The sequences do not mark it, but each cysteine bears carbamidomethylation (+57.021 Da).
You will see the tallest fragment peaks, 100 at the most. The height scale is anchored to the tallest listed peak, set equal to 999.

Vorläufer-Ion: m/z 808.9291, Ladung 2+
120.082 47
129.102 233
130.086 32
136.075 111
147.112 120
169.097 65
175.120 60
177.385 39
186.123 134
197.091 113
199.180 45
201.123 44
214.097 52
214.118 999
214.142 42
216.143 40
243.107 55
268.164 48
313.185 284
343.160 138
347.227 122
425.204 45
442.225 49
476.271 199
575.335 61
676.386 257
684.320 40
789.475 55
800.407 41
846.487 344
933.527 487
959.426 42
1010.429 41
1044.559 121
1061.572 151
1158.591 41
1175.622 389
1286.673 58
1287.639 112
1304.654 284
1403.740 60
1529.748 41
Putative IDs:
- VNVENQSGITVETVK [near certain]
Formula: C68H117N19O26
Precursor error: +1.2 ppm
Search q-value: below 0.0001
Source protein: Arrestin C-terminal-like domain-containing protein (100115091, A0A7M7H7V9)
Residues: 203-217
Explained peaks:
- 147.112: y1
- 347.227: y3
- 476.271: y4
- 575.335: y5
- 676.386: y6
- 789.475: y7
- 846.487: y8
- 933.527: y9
- 1061.572: y10
- 1175.622: y11
- 1304.654: y12
- 1403.740: y13
- 214.118: b2
- 313.185: b3
- 442.225: b4
- 684.320: b6
- 129.102: y1-H2O
- 130.086: y1-NH3
- 1044.559: y10-NH3
- 1158.591: y11-NH3
- 1286.673: y12-H2O
- 1287.639: y12-NH3
- 197.091: b2-NH3
- 425.204: b4-NH3
- 186.123: a2
- 800.407: prec-NH3++
- 201.123: int TV
- 243.107: int NQ
- 343.160: int NVE

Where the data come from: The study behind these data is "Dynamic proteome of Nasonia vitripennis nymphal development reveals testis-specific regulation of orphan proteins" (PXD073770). The biological source of the sample is Nasonia vitripennis. The protease used was trypsin. MS/MS acquired on Q Exactive HF.